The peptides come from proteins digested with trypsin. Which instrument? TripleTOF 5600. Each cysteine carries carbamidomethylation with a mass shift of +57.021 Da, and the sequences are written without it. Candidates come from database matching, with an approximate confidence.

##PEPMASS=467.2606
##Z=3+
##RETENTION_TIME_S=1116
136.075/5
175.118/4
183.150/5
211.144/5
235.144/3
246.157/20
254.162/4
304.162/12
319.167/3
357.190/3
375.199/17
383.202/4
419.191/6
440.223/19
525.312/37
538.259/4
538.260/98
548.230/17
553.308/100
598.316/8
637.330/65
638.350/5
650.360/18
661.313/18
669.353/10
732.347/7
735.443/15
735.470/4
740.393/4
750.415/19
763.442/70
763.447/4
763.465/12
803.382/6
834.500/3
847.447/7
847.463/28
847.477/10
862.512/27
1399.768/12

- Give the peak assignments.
  y1 at 175.118; y2 at 246.157; y3 at 375.199; y4 at 538.260; y5 at 637.330; y5(2+) at 319.167; y6 at 750.415; y7 at 847.463; b2 at 254.162; b3 at 383.202; b4 at 440.223; b5 at 553.308; b6 at 650.360; b7 at 763.447; b8 at 862.512; y3-H2O at 357.190; a5 at 525.312; precursor at 1399.768; int IP-CO at 183.150; int IP at 211.144; Imm-Y at 136.075

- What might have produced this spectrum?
  RPEGIPLVYEAR (near certain)